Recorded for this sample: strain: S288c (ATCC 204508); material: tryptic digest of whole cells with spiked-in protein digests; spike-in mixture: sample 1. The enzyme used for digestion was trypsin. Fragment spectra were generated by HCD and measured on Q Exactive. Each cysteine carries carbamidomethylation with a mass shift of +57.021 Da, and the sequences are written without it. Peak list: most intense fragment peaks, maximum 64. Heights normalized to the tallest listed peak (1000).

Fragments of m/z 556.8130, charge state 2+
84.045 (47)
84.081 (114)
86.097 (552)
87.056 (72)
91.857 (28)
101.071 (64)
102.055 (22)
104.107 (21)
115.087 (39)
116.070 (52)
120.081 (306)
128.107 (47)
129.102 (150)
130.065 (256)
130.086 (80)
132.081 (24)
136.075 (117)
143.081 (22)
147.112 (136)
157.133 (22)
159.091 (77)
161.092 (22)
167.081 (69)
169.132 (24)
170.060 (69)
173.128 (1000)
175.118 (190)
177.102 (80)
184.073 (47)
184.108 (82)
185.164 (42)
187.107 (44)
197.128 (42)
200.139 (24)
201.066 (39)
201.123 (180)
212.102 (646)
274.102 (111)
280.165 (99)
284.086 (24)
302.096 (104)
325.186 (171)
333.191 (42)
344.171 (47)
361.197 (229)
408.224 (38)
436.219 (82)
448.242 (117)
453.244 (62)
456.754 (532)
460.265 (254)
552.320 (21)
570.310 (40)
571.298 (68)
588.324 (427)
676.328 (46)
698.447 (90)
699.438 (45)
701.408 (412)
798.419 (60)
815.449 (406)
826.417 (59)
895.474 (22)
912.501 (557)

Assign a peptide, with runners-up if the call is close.
SLPNIQVWR
Probability correct: 0.99

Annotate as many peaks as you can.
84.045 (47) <Q-NH3 immonium>
84.081 (114) <?>
86.097 (552) <L/I immonium>
87.056 (72) <N immonium>
91.857 (28) <?>
101.071 (64) <Q immonium>
102.055 (22) <?>
104.107 (21) <?>
115.087 (39) <?>
116.070 (52) <?>
120.081 (306) <?>
128.107 (47) <?>
129.102 (150) <?>
130.065 (256) <?>
130.086 (80) <?>
132.081 (24) <?>
136.075 (117) <?>
143.081 (22) <?>
147.112 (136) <?>
157.133 (22) <?>
159.091 (77) <W immonium>
161.092 (22) <?>
167.081 (69) <?>
169.132 (24) <?>
170.060 (69) <?>
173.128 (1000) <a2>
175.118 (190) <y1>
177.102 (80) <?>
184.073 (47) <?>
184.108 (82) <internal-PN-CO>
185.164 (42) <?>
187.107 (44) <?>
197.128 (42) <?>
200.139 (24) <?>
201.066 (39) <?>
201.123 (180) <b2>
212.102 (646) <internal-PN>
274.102 (111) <?>
280.165 (99) <b3-H2O>
284.086 (24) <?>
302.096 (104) <?>
325.186 (171) <internal-LPN>
333.191 (42) <?>
344.171 (47) <y2-NH3>
361.197 (229) <y2>
408.224 (38) <y6^2+>
436.219 (82) <?>
448.242 (117) <y7-NH3^2+>
453.244 (62) <internal-PNIQ>
456.754 (532) <y7^2+>
460.265 (254) <y3>
552.320 (21) <?>
570.310 (40) <y4-H2O>
571.298 (68) <y4-NH3>
588.324 (427) <y4>
676.328 (46) <?>
698.447 (90) <?>
699.438 (45) <?>
701.408 (412) <y5>
798.419 (60) <y6-NH3>
815.449 (406) <y6>
826.417 (59) <?>
895.474 (22) <y7-NH3>
912.501 (557) <y7>

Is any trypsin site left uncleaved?
No.

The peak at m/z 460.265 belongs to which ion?
Identity of m/z 460.265: y3 - the last 3 residues (VWR), charge 1+.